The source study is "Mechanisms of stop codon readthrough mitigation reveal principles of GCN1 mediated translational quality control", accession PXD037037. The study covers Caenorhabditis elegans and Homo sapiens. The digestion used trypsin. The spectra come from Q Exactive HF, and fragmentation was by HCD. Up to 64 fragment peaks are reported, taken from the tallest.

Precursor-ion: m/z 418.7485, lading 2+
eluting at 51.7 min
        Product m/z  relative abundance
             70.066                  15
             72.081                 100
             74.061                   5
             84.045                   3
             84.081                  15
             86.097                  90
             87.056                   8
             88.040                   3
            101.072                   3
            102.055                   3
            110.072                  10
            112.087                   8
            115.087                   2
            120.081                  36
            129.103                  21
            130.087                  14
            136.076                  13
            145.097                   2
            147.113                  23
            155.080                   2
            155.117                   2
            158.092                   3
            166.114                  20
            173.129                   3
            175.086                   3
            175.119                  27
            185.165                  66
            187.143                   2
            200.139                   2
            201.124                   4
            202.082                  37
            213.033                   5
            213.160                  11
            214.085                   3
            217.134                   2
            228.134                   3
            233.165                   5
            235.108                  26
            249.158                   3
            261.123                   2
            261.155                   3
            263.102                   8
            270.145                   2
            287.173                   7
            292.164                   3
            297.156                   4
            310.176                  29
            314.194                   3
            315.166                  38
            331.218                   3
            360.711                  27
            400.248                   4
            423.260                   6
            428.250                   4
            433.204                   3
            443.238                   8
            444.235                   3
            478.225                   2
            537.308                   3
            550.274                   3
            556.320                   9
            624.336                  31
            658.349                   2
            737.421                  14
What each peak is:
- y1, 147.113
- y2, 310.176
- y3, 423.260
- y4, 537.308
- y5, 624.336
- y6, 737.421
- b2, 213.160
- y1-18, 129.103
- y1-17, 130.087
- y2-18, 292.164
- a2, 185.165
- internal LS-28, 173.129
- internal NL-28, 200.139
- internal LS, 201.124
- internal SN, 202.082
- internal NL, 228.134
- internal LSN-18, 297.156
- internal LSN, 315.166
- internal LSNL, 428.250
- imm(V), 72.081
- imm(K-17), 84.081
- imm(L/I), 86.097
- imm(N), 87.056
- imm(Y), 136.076
Peptide call: VLSNLYK
Match probability: 99%
Molecular formula: C39H65N9O11
Calculated mass: 835.4804 Da
Intensity explained: 66%
Organism: Caenorhabditis elegans
Residues the ladder does not order: none